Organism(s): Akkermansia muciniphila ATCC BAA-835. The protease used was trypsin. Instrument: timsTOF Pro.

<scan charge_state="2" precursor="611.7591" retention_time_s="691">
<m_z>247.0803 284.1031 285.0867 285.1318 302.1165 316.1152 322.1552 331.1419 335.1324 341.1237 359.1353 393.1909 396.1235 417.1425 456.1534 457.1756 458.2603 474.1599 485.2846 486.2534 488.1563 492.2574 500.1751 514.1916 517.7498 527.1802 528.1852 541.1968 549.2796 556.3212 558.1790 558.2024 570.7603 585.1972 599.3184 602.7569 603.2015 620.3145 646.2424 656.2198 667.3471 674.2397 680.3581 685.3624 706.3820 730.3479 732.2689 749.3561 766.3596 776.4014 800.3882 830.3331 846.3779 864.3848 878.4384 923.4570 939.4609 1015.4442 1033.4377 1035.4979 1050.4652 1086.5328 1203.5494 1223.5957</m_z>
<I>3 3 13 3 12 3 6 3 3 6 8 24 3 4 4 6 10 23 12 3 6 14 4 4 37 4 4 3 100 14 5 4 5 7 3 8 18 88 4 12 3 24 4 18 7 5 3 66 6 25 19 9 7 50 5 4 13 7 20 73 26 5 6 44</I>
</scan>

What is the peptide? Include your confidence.
GDWDEAGVAM[+15.9949]R - 99%

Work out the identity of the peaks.
y2 = 322.1552, y3 = 393.1909, y4 = 492.2574, y5 = 549.2796, y6 = 620.3145, y7 = 749.3561, y8 = 864.3848, y9 = 1050.4652, b3 = 359.1353, b4 = 474.1599, b5 = 603.2015, b6 = 674.2397, b8 = 830.3331, y5-CH4SO = 485.2846, y6-CH4SO = 556.3212, y7-CH4SO = 685.3624, y8-CH4SO = 800.3882, y8-H2O = 846.3779, y9-NH3 = 1033.4377, b3-H2O = 341.1237, b4-H2O = 456.1534, b5-H2O = 585.1972, a3 = 331.1419, a6 = 646.2424, prec-H2O++ = 602.7569, internal-DEA = 316.1152, internal-DWD = 417.1425